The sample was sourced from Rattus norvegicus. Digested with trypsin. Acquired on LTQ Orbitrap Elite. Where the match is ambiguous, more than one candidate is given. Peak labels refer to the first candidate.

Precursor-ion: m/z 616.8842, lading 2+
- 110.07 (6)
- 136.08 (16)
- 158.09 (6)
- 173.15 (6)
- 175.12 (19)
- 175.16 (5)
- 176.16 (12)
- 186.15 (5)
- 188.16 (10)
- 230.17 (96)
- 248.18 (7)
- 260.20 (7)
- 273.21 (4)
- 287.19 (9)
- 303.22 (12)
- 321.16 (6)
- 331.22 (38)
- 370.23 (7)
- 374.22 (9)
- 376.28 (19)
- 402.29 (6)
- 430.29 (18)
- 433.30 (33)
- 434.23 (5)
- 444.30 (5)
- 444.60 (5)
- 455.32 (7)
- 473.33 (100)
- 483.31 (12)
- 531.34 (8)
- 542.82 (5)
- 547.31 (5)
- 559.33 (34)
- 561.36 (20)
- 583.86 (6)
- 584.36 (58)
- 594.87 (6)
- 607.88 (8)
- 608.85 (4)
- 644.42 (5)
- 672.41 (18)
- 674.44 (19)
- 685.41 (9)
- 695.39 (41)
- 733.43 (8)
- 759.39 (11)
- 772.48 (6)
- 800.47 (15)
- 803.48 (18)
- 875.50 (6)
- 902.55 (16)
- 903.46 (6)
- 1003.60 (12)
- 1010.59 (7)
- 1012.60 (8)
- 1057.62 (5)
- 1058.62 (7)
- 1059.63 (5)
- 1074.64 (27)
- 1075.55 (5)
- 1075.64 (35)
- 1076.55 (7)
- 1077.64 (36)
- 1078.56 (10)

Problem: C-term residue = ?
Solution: Lysine, written K.

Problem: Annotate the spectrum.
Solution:
y1 +K[+229.1629] 376.28
y2 +G 433.30
y3 +Q 561.36
y4 +L 674.44
y5 +E 803.48
y6 +V 902.55
b1 +[+229.1629]-T 331.22
b2 +V 430.29
b3 +E 559.33
b4 +L 672.41
b5 +Q 800.47
a1 303.22
a2 402.29
a3 531.34
a4 644.42
a5 772.48
precursor-H2O++ 607.88
tag ion 230.17

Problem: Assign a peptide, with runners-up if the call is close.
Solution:
1. [+229.1629]-TVELQGK[+229.1629] (99%)

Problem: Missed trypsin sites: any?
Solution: None were missed.

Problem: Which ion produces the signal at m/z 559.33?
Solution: Ion: b3. m/z: 559.33. Corresponds to the first 3 residues (TVE), charge 1+.